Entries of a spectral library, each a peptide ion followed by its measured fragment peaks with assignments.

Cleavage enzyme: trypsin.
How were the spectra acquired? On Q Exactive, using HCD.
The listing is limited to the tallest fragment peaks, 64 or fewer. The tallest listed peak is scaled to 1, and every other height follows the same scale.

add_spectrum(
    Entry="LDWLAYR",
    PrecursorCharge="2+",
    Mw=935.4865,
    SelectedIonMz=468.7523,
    mz=[183.11, 185.13, 187.09, 191.12, 200.14, 201.12, 203.09, 203.12, 205.10, 207.11, 229.12, 231.12, 235.11, 239.11, 255.15, 260.20, 262.44, 272.18, 274.12, 284.10, 288.20, 290.59, 297.13, 298.13, 299.12, 300.17, 302.11, 318.18, 319.19, 321.16, 338.18, 355.15, 392.20, 409.22, 415.20, 416.61, 449.67, 522.31, 560.30, 673.38, 708.38, 823.41],
    intensity=[0.30, 0.05, 0.07, 0.04, 0.05, 0.29, 0.05, 0.09, 0.21, 0.08, 0.20, 0.03, 0.06, 0.03, 0.09, 0.04, 0.04, 0.24, 0.17, 0.04, 0.05, 0.04, 0.34, 0.66, 0.10, 0.10, 0.16, 0.04, 0.16, 0.25, 0.20, 0.06, 0.17, 0.70, 0.10, 0.05, 0.04, 0.86, 0.07, 0.06, 1.00, 0.50],
    ion=["", "internal LA", "", "", "", "a2", "", "", "", "", "b2", "", "", "", "", "", "", "internal WL-CO", "internal DW-CO", "", "", "", "", "", "", "internal WL", "internal DW", "", "", "y2-NH3", "y2", "", "y3-NH3", "y3", "b3", "", "", "y4", "", "", "y5", "y6"]
)
How sure: confident

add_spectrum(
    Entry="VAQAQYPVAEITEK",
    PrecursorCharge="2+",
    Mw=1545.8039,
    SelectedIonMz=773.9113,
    mz=[182.09, 183.08, 183.11, 197.13, 199.18, 200.10, 201.09, 202.09, 215.14, 218.11, 227.17, 229.12, 229.16, 231.10, 240.13, 243.13, 247.11, 254.15, 258.15, 262.14, 264.13, 268.17, 269.16, 276.16, 292.13, 299.17, 310.15, 311.14, 314.17, 326.17, 328.16, 342.21, 363.17, 369.21, 370.21, 372.16, 377.20, 393.18, 397.21, 408.22, 415.22, 471.22, 474.20, 482.30, 490.29, 510.30, 560.28, 593.33, 619.34, 645.36, 659.36, 661.33, 690.37, 759.39, 789.44, 800.37, 868.48, 886.49, 1049.55, 1071.52, 1072.52, 1160.59, 1163.57, 1248.65],
    intensity=[0.05, 0.20, 0.06, 0.24, 0.07, 0.62, 0.23, 0.04, 0.06, 0.05, 0.04, 0.04, 0.09, 0.04, 0.04, 0.06, 0.04, 0.08, 0.16, 0.04, 0.04, 0.37, 0.06, 0.09, 0.05, 0.46, 0.10, 0.46, 0.21, 0.06, 0.10, 0.05, 0.05, 0.06, 0.21, 0.06, 0.23, 0.06, 0.75, 0.04, 0.04, 0.06, 0.05, 0.10, 0.38, 0.30, 0.06, 0.07, 0.16, 0.07, 0.08, 0.06, 0.23, 0.06, 0.10, 0.06, 0.06, 1.00, 0.31, 0.08, 0.16, 0.22, 0.06, 0.08],
    ion=["", "", "", "", "", "", "", "", "", "", "", "", "", "", "", "", "", "", "y2-H2O", "", "", "internal PVA", "", "y2", "", "b3", "", "", "internal AEI", "", "internal QAQ", "a4", "internal AQY", "", "b4", "", "y3", "", "internal PVAE", "", "internal AEIT", "", "", "", "y4", "internal PVAEI", "", "", "y5", "", "", "b6", "y6", "", "y7", "", "y8-H2O", "y8", "y9", "", "", "y10-NH3", "", "y11"]
)
How sure: confident

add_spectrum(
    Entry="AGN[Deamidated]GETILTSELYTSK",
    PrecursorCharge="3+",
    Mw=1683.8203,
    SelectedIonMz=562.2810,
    mz=[187.14, 189.09, 195.08, 197.13, 199.07, 201.12, 213.09, 215.14, 217.08, 230.08, 234.15, 237.12, 240.14, 242.15, 243.13, 277.16, 288.20, 300.12, 302.10, 318.13, 330.17, 335.19, 339.13, 359.12, 367.13, 385.14, 403.15, 413.20, 424.15, 430.16, 442.16, 460.17, 470.23, 488.28, 495.18, 498.26, 513.19, 531.20, 547.32, 550.35, 556.00, 556.33, 556.67, 559.32, 598.29, 611.34, 612.34, 616.31, 626.28, 659.32, 721.36, 722.38, 723.36, 740.38, 744.40, 809.40, 827.42, 858.46, 892.45, 910.45, 925.46, 928.46, 1023.53, 1041.55],
    intensity=[0.27, 0.15, 0.13, 0.16, 0.10, 0.12, 0.28, 0.28, 0.37, 0.14, 0.55, 0.09, 0.08, 0.36, 0.12, 0.10, 0.38, 0.29, 0.14, 0.15, 0.24, 1.00, 0.11, 0.14, 0.26, 0.39, 0.27, 0.10, 0.11, 0.09, 0.10, 0.10, 0.08, 0.11, 0.12, 0.78, 0.40, 0.12, 0.10, 0.10, 0.08, 0.11, 0.15, 0.16, 0.08, 0.44, 0.10, 0.09, 0.25, 0.09, 0.26, 0.10, 0.09, 0.27, 0.29, 0.11, 0.54, 0.23, 0.10, 0.09, 0.13, 0.66, 0.11, 0.14],
    ion=["internal TI-CO", "internal TS", "", "internal TI-H2O", "internal SE-H2O", "", "", "internal TI", "internal SE", "internal GN[Deamidated]G", "y2", "", "", "", "internal EL", "internal LY", "", "internal TSE-H2O", "internal N[Deamidated]GE", "internal TSE", "internal SEL", "y3", "", "internal GN[Deamidated]GE", "", "", "internal N[Deamidated]GET", "", "", "b5", "", "", "", "", "", "y4", "b6-H2O", "b6", "", "", "", "", "", "", "", "y5", "", "", "b7-H2O", "", "", "y6-H2O", "y6-NH3", "y6", "", "y7-H2O", "y7", "", "", "y8-H2O", "", "y8", "y9-H2O", "y9"]
)
How sure: probable